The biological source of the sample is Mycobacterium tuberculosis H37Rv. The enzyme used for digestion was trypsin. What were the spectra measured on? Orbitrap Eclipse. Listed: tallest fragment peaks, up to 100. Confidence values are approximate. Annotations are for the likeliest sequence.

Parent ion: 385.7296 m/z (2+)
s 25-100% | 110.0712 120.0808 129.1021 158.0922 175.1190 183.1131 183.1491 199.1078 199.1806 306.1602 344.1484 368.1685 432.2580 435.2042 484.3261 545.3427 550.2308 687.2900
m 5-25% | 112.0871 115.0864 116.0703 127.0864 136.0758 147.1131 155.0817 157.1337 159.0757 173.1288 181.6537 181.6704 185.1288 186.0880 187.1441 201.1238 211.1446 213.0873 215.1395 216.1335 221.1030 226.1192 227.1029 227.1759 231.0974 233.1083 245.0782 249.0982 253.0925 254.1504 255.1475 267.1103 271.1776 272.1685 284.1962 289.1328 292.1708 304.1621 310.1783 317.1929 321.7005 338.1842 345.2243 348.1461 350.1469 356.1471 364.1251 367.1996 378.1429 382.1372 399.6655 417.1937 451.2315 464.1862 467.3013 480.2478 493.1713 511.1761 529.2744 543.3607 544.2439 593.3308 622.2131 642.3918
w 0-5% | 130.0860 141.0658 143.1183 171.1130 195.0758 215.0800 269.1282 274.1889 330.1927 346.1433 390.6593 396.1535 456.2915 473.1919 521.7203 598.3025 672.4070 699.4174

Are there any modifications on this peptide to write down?
No, there is none to report.

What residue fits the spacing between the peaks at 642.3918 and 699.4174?
The residue mass of glycine (G) is 57.0215, which matches the gap of 57.0256.

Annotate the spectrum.
y1 +R: 175.1190
y3 +GL: 345.2243
y4 +S: 432.2580
y5 +L: 545.3427
y6 +P: 642.3918
y6(2+): 321.7005
y7 +G: 699.4174
b3 +AGP: 226.1192
y1-17: 158.0922
y2-17: 271.1776
imm(R-17): 112.0871

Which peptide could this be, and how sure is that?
{"AGPLSGLR": "high, 99%"}

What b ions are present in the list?
b3.

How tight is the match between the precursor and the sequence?
The calculated m/z comes out at 385.7296, for an error of 0.0 ppm.